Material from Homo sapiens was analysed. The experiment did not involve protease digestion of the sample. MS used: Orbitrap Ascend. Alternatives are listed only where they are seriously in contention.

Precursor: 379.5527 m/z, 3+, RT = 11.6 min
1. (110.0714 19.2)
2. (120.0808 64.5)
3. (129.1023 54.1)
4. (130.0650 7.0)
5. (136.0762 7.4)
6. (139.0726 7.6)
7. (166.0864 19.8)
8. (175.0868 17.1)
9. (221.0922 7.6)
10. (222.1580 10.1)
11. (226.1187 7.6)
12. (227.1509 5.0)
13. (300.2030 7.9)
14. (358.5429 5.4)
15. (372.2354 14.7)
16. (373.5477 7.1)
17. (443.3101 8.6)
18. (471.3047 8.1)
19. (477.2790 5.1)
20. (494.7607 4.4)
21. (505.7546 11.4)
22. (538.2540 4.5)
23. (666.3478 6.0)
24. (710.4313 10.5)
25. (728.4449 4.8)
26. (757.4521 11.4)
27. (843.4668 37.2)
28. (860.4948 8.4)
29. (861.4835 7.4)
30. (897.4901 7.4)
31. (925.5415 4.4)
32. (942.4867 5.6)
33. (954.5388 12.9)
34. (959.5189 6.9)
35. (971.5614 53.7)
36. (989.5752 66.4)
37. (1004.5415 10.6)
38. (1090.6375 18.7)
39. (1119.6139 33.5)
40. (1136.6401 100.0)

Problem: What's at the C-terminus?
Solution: Phenylalanine (F).

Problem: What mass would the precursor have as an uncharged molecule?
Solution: Applying (m/z − 1.00728) × 3 yields 1135.636 Da.

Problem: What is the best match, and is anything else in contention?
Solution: RSKVKEDKF
Estimated confidence: confident, 99%
Not ruled out: none in contention

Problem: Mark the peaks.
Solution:
* 1136.6401 = prec
* 120.0808 = Imm-F
* 971.5614 = b8
* 843.4668 = b7
* 166.0864 = y1
* 372.2354 = b3
* 954.5388 = b8-NH3
* 710.4313 = b6-H2O
* 443.3101 = a4
* 471.3047 = b4
* 300.2030 = b5²⁺
* 373.5477 = prec-H2O³⁺
* 666.3478 = y5
* 477.2790 = b8-H2O²⁺
* 227.1509 = b4-H2O²⁺
* 728.4449 = b6
* 538.2540 = y4

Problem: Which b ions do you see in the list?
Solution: b3, b4, b5, b6, b7 and b8.